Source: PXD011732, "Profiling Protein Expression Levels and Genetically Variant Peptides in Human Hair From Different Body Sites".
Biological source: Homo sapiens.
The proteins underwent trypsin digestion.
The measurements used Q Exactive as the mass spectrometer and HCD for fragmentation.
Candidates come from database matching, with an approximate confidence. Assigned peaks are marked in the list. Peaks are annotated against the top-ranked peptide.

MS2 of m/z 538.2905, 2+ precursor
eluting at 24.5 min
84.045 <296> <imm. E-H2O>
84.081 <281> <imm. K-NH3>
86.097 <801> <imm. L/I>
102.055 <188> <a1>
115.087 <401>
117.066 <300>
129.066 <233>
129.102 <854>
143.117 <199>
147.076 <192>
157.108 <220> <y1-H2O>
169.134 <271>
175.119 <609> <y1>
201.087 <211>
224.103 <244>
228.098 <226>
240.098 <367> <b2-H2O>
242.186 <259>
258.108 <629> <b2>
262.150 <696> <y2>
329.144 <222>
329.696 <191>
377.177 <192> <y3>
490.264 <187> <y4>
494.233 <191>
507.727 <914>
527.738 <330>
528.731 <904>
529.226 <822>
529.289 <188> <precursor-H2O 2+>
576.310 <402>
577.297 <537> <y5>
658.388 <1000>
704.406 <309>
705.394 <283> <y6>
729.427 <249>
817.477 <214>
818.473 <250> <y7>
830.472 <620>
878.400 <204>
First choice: EQIKSLN(+0.98)SR
How sure: very strong
PTMs: deamidation on N7
Formula: C44H78N14O17
Precursor error: -0.5 ppm
Explained intensity: 36%
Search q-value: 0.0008
Measured neutral mass: 1074.566 Da